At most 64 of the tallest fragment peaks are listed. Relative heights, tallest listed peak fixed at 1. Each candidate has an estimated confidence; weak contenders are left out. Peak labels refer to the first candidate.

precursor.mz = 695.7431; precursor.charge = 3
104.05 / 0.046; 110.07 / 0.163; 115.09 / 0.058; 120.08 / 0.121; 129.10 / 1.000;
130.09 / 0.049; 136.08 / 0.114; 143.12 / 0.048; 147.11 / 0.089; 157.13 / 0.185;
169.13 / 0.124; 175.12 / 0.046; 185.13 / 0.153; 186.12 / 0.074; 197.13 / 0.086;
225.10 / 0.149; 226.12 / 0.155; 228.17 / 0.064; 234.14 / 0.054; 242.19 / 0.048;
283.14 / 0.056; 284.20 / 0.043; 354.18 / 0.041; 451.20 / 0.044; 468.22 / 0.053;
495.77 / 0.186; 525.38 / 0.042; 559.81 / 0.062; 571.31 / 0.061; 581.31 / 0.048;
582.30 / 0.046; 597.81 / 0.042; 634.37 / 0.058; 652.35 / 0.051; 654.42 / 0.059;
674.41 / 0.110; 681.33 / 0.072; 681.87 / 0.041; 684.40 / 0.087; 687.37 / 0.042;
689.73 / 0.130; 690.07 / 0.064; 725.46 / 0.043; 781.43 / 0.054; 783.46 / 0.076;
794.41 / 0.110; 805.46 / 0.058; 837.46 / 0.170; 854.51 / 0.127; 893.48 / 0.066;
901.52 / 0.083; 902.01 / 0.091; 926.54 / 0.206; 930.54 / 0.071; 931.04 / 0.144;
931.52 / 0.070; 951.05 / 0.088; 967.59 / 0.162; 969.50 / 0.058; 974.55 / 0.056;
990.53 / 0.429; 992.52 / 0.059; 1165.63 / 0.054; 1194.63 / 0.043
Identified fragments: y1 at 147.11, y2 at 234.14, y6 at 681.33, y7 at 794.41, y8 at 893.48, y9 at 990.53, y9^2+ at 495.77, y10^2+ at 559.81, y15^2+ at 837.46, y16^2+ at 901.52, y17^2+ at 951.05, y17^3+ at 634.37, b2 at 185.13, b3 at 284.20, b5 at 525.38, b6 at 654.42, b7 at 725.46, b8 at 854.51, b9 at 967.59, b17^2+ at 926.54, y1-H2O at 129.10, y1-NH3 at 130.09, a2 at 157.13, precursor-CH4SO^3+ at 674.41, precursor-NH3^3+ at 690.07, int(PV-CO) at 169.13, int(PV) at 197.13, int(VK) at 228.17, int(KL) at 242.19, Imm-M at 104.05
Call: AIVKLEAEIKPVLNSM(+15.99)VSK [near certain]
PTMs: oxidation on M16
Formula: C93H165N23O28S
Calculated monoisotopic mass: 2084.1915 Da
Error: +7.6 ppm
Source protein: NAD(P)H: rubredoxin oxidoreductase (NPOR) (MMP1259, Q6LXT8)
Organism: Methanococcus maripaludis
Residues the ladder does not order: A1-I2, N14-V17

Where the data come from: The study covers Nitratidesulfovibrio vulgaris str. Hildenborough and Methanococcus maripaludis S2. Conditions of this sample: treatment: monoculture; material: whole cells; medium: CCMA medium, anaerobic, 37 °C; time: stationary phase. Digestion protease: trypsin. MS instrument: Orbitrap Exploris 480 | fragmentation: HCD.